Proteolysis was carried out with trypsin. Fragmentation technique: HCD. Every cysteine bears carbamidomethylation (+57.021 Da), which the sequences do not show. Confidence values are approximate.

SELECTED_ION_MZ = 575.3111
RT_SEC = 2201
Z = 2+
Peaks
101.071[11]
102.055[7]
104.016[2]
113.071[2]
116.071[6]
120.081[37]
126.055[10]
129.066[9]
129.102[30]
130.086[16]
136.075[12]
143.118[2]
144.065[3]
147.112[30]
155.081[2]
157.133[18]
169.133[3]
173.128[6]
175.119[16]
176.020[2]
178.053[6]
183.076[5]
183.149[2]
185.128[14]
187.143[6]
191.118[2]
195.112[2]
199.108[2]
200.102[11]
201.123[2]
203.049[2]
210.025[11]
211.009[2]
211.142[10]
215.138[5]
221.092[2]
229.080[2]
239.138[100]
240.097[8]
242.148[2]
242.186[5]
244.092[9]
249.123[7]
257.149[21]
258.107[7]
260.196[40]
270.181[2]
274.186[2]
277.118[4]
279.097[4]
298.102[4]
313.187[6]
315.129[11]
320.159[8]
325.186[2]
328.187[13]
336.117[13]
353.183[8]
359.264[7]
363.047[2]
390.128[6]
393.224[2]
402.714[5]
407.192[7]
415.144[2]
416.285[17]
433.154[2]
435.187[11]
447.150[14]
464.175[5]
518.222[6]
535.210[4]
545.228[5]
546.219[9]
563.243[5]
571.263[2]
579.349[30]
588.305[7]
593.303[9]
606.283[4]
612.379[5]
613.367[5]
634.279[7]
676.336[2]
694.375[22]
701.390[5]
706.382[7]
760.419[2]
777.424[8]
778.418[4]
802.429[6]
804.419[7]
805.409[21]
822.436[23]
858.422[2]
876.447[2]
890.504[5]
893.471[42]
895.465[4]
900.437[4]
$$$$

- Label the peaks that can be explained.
  147.11 y1, 260.20 y2, 359.26 y3, 416.29 y4, 579.35 y5, 694.38 y6, 822.44 y7, 893.47 y8, 144.07 b1, 257.15 b2, 328.19 b3, 129.10 y1-18, 130.09 y1-17, 242.19 y2-18, 804.42 y7-18, 805.41 y7-17, 402.71 y7-18^2, 876.45 y8-17, 239.14 b2-18, 116.07 a1, 157.13 int(IA-28), 185.13 int(IA), 200.10 int(AQ), 221.09 int(YG), 244.09 int(QD), 270.18 int(GVL), 279.10 int(DY), 313.19 int(IAQ), 315.13 int(AQD), 320.16 int(YGV), 336.12 int(DYG), 435.19 int(DYGV), 464.18 int(QDYG), 101.07 imm. Q, 136.08 imm. Y

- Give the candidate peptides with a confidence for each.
  (+42.01)-TIAQDYGVLK, very high, 99%